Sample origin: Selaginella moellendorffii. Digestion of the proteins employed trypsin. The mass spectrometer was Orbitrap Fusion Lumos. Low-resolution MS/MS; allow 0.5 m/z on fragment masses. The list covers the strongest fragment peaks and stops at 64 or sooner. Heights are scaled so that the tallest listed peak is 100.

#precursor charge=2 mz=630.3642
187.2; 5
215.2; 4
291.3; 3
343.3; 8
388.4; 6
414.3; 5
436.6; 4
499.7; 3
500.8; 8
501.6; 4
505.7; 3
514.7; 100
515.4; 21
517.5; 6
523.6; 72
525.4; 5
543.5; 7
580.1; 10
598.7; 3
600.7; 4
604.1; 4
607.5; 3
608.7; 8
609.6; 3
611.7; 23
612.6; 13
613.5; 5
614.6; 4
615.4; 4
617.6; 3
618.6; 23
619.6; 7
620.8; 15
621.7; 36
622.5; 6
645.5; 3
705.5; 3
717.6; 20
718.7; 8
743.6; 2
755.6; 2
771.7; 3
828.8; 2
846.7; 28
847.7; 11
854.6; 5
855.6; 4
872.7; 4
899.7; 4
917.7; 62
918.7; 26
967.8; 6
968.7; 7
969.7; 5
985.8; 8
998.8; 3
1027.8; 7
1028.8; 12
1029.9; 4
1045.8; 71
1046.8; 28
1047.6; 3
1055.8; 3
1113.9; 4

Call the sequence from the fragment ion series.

The 2+ precursor ion, m/z 630.3642, has neutral mass 1258.714 Da.

The y-ion series, read from the C-terminus, with a start of 19.018 (water plus a proton):
y ion 388.4: +369.4 = an unresolved gap
y ion 517.5: +129.1 = E
y ion 618.6: +101.1 = T
y ion 717.6: +99.0 = V
y ion 846.7: +129.1 = E
y ion 917.7: +71.0 = A
y ion 1045.8: +128.1 = K/Q
What is left from the last y ion to MH+: 213.9 = a gap that may be D + V, or L/I + T (this step gives no order)

We read the b series from the N-terminus, starting from a proton (1.007):
b ion 343.3: +342.3 = a gap that may be R + W (this step gives no order)
b ion 414.3: +71.0 = A
b ion 543.5: +129.2 = E
b ion 743.6: +200.1 = a gap that may be A + E, or C + P, or L/I + S, or T + V (this step gives no order)
b ion 872.7: +129.1 = E
b ion 985.8: +113.1 = L/I
b ion 1113.9: +128.1 = K/Q
Difference between MH+ less water and the last b ion: 127.8 = K/Q

That gives [213.9](K/Q)AEVTEL(K/Q)(K/Q); these steps do not settle the rest. Each L may be isoleucine.

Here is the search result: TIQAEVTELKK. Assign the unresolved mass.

TI weighs 214.132, for the gap of 213.9.
Calculated mass 1258.713 Da; observed 1258.714 Da.

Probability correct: 0.99
Ion assignments: 388.4 -> y3 | 517.5 -> y4 | 618.6 -> y5 | 717.6 -> y6 | 846.7 -> y7 | 917.7 -> y8 | 1045.8 -> y9 | 523.6 -> y9^2 | 580.1 -> y10^2 | 343.3 -> b3 | 414.3 -> b4 | 543.5 -> b5 | 743.6 -> b7 | 872.7 -> b8 | 985.8 -> b9 | 1113.9 -> b10 | 899.7 -> y8-H2O | 1027.8 -> y9-H2O | 1028.8 -> y9-NH3 | 514.7 -> y9-H2O^2 | 525.4 -> b5-H2O | 854.6 -> b8-H2O | 967.8 -> b9-H2O | 968.7 -> b9-NH3 | 515.4 -> a5 | 621.7 -> precursor-H2O^2 | 619.6 -> y5+i | 718.7 -> y6+i | 847.7 -> y7+i | 918.7 -> y8+i | 969.7 -> b9-NH3+i | 1029.9 -> y9-NH3+i | 1046.8 -> y9+i